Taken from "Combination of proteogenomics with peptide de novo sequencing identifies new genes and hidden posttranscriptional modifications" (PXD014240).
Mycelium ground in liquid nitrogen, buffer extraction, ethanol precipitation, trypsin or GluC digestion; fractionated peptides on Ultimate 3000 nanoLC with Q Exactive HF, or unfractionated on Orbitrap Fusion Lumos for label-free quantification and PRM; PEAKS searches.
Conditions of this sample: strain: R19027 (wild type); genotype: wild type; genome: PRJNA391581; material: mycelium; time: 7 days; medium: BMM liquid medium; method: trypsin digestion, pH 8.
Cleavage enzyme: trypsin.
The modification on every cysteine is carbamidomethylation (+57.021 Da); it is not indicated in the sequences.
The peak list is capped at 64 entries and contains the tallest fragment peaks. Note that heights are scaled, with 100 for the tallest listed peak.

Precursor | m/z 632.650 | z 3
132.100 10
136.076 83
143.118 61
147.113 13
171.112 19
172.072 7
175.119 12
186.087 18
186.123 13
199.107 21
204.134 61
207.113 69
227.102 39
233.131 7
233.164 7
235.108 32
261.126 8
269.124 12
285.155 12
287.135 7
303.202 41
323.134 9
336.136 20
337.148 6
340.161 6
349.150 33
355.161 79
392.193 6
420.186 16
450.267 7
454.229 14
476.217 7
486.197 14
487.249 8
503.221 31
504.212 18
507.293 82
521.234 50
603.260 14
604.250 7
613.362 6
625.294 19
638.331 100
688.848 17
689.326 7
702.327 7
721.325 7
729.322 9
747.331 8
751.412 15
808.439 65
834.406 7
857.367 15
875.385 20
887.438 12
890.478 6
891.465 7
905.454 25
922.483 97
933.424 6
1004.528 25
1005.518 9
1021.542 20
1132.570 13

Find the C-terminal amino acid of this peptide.
K (lysine).

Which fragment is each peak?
{"y(1)": 147.113, "y(2)": 204.134, "y(3)": 303.202, "y(4)": 450.267, "y(5)": 507.293, "y(6)": 638.331, "y(7)": 751.412, "y(8)": 808.439, "y(9)": 922.483, "y(10)": 1021.542, "b(2)": 235.108, "b(3)": 349.150, "b(4)": 420.186, "b(5)": 521.234, "b(7)": 747.331, "b(8)": 875.385, "y(2)-H2O": 186.123, "y(9)-NH3": 905.454, "y(10)-NH3": 1004.528, "y(11)-NH3": 1132.570, "b(5)-H2O": 503.221, "b(5)-NH3": 504.212, "b(7)-H2O": 729.322, "b(8)-H2O": 857.367, "a(2)": 207.113, "a(4)": 392.193, "internal GL-CO": 143.118, "internal GL": 171.112, "internal NG": 172.072, "internal AN": 186.087, "internal TP": 199.107, "internal PE": 227.102, "internal NAT-H2O": 269.124, "internal NGL": 285.155, "internal NAT": 287.135, "internal MGF": 336.136, "internal PEQ-H2O": 337.148, "internal PEQ": 355.161, "internal PEQV": 454.229, "internal PEQVNG": 625.294, "imm Y": 136.076}

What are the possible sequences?
YANATPEQVNGLMGFVGK
Confidence: firm, 99%

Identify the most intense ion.
The peak at m/z 638.331 is y(6): the last 6 residues (MGFVGK), charge 1+.

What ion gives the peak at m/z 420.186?
The signal at m/z 420.186 is annotated b(4): the first 4 residues (YANA), charge 1+.